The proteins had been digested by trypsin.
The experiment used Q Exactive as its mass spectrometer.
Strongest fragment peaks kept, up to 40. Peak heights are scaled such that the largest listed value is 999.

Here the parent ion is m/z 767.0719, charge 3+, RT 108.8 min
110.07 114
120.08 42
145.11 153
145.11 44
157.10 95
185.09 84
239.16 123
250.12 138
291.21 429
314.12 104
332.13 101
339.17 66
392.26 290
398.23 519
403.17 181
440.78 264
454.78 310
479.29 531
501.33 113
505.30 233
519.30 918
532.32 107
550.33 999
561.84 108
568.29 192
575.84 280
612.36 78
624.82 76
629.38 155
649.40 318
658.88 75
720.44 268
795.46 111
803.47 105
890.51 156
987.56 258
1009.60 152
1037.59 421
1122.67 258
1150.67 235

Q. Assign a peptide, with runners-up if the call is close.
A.
1) [+144.1021]-LSRQPS[+79.9663]IELPSM[+15.9949]AVASTK[+144.1021] | almost certain

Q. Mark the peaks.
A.
tag ion: 145.11
internal PS-CO: 157.10
internal PS: 185.09
y1: 291.21
internal PSM[+15.9949]-H2O: 314.12
internal PSM[+15.9949]: 332.13
y2: 392.26
b6-H3PO4++: 398.23
internal PSM[+15.9949]A: 403.17
b7-H3PO4++: 454.78
y3: 479.29
b3: 501.33
b8-H3PO4++: 519.30
y4-H2O: 532.32
y4: 550.33
b8++: 568.29
b9-H3PO4++: 575.84
b4-NH3: 612.36
b9++: 624.82
b4: 629.38
y5: 649.40
y6: 720.44
b6-H3PO4: 795.46
y7-CH4SO: 803.47
y8-CH4SO: 890.51
y9-CH4SO: 987.56
b8-H3PO4: 1037.59
b9-H3PO4: 1150.67

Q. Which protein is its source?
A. Lymphocyte-specific protein 1 (Lsp1, P19973), residues 238 to 255.

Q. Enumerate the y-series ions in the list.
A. y1, y2, y3, y4, y5 and y6.

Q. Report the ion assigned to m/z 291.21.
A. The peak at m/z 291.21 comes from y1, that is, the last residue (K), charge 1+.

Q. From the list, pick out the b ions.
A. b3, b4, b8 and b9.